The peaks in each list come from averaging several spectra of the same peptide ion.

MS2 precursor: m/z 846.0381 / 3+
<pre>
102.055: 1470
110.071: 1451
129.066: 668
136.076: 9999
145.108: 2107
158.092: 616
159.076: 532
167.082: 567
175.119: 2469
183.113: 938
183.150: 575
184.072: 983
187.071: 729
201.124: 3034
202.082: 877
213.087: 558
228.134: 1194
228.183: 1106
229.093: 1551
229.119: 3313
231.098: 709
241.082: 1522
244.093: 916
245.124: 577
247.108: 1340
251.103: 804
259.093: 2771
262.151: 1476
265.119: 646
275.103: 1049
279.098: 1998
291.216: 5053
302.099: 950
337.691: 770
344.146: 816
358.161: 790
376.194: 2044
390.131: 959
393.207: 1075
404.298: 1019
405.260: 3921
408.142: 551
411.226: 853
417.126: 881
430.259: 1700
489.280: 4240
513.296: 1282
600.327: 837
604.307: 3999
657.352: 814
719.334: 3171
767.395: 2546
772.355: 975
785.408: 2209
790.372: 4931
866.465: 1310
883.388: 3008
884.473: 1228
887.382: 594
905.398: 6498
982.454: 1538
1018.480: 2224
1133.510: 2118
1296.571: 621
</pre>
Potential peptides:
  [+144.1021]-VWT[+79.9663]SGQVEEYDLDADDINSR (low, 60%)
  [+144.1021]-VWTS[+79.9663]GQVEEYDLDADDINSR (low, 40%)
Too few site-determining ions to place the modification firmly.
Peak labels, assuming the first:
imm(E) 102.055
imm(Y) 136.076
tag ion 145.108
y1-NH3 158.092
DA-CO internal 159.076
y1 175.119
NS-H2O internal 184.072
DA internal 187.071
VE-CO internal 201.124
NS internal 202.082
QV internal 228.134
VE internal 229.119
EE-CO internal 231.098
EE-H2O internal 241.082
y2-NH3 245.124
YD-CO internal 251.103
EE internal 259.093
y2 262.151
YD internal 279.098
DAD internal 302.099
DLD internal 344.146
VEE internal 358.161
y3 376.194
EYD-H2O internal 390.131
EYD internal 408.142
DADD internal 417.126
b2 430.259
y4 489.280
b3-H3PO4 513.296
b4-H3PO4 600.327
y5 604.307
b5-H3PO4 657.352
y6 719.334
y7-H2O 772.355
b6-H3PO4 785.408
y7 790.372
b6 883.388
b7-H3PO4 884.473
y8-H2O 887.382
y8 905.398
b7 982.454
y9 1018.480
y10 1133.510
y11 1296.571

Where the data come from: Organism(s): Plasmodium falciparum. Fragmentation type: HCD.